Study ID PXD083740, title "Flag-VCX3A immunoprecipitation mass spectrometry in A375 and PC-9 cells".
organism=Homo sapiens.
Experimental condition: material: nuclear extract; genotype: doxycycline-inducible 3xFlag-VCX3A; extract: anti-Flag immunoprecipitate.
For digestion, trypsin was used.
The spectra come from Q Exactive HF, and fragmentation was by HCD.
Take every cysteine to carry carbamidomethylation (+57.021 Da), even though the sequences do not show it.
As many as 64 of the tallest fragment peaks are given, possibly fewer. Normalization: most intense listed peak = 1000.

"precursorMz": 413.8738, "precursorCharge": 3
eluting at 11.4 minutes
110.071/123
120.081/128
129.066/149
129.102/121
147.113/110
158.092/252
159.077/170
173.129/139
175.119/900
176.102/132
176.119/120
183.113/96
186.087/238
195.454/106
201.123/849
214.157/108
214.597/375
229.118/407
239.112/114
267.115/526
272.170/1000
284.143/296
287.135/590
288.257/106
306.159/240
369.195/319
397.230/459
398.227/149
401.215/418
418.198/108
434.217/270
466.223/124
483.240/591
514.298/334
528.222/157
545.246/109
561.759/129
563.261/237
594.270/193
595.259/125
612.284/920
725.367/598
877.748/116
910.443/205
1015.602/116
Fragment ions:
y1 +R: 175.119
y3 +GH: 369.195
y4 +N: 483.240
y5 +E: 612.284
y6 +I: 725.367
y8 +GQ: 910.443
b2 +VE: 229.118
y1-NH3: 158.092
y5-H2O: 594.270
y5-NH3: 595.259
y10-H2O++: 561.759
a2: 201.123
int(TG): 159.077
int(GQ): 186.087
int(TGQ): 287.135
imm H: 110.071
Candidates:
- VETGQIENGHR	very high, 99%
Chemical formula: C50H82N18O19; Matched intensity: 51%; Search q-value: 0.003; Organism: Homo sapiens; Observed mass: 1238.600 Da; Order not shown by the fragments: V1-E2, G4-Q5, G9-H10